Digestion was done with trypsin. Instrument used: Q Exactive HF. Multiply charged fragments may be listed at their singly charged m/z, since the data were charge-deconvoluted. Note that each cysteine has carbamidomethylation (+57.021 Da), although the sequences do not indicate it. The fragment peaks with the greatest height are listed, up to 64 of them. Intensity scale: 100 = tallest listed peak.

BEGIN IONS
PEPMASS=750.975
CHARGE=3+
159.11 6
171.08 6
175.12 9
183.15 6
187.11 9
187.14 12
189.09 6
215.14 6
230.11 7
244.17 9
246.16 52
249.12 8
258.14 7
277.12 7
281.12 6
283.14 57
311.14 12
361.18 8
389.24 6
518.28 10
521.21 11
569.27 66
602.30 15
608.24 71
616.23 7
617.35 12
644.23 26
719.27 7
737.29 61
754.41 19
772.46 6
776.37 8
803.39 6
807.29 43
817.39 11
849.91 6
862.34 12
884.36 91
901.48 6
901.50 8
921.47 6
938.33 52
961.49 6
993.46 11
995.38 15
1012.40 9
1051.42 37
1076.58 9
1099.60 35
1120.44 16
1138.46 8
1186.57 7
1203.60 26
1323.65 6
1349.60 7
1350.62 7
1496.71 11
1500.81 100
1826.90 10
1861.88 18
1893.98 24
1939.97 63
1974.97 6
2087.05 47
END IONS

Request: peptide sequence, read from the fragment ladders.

Neutral mass 2249.903 Da (precursor m/z 750.975, 3+).

y ions in order from the C-terminus, measured from water plus a proton (19.018):
y1 175.12: +156.10 = R
y2 246.16: +71.04 = A
y3 361.18: +115.02 = D
y4 521.21: +160.03 = C(+57.02)
y5 608.24: +87.03 = S
y6 737.29: +129.05 = E
y7 884.36: +147.07 = F
y8 1012.40: +128.04 = Q
MH+ - last y ion: 1238.51 = a gap of unknown composition

b series | from N-terminus | start H+ (1.007):
b(n) 644.23: +643.22 = a gap of unknown composition
b(n) 807.29: +163.06 = Y
b(n) 938.33: +131.04 = M
b(n) 1051.42: +113.09 = L/I
b(n) 1138.46: +87.04 = S

Between the cleavages of b 1138.46 and y 1012.40, by the precursor mass: 101.06 = T

So far the sequence reads [643.22]YMLSTQFESCDAR, with masses in place of the unread parts. L is written for L/I.

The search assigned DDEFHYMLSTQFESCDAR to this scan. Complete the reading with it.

Gap 643.22 -> DDEFH (643.224)
Total: 2249.899 Da calculated, 2249.903 Da from the precursor.

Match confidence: 0.99
Labelled peaks:
internal ST-H2O 171.08
y1 175.12
internal ST 189.09
internal TQ 230.11
y2 246.16
internal EF-CO 249.12
internal EF 277.12
y3 361.18
y4 521.21
y5 608.24
a5 616.23
b5 644.23
y6-H2O 719.27
y6 737.29
b6 807.29
y7 884.36
b7 938.33
y8-NH3 995.38
y8 1012.40
b8 1051.42
b9-H2O 1120.44
b9 1138.46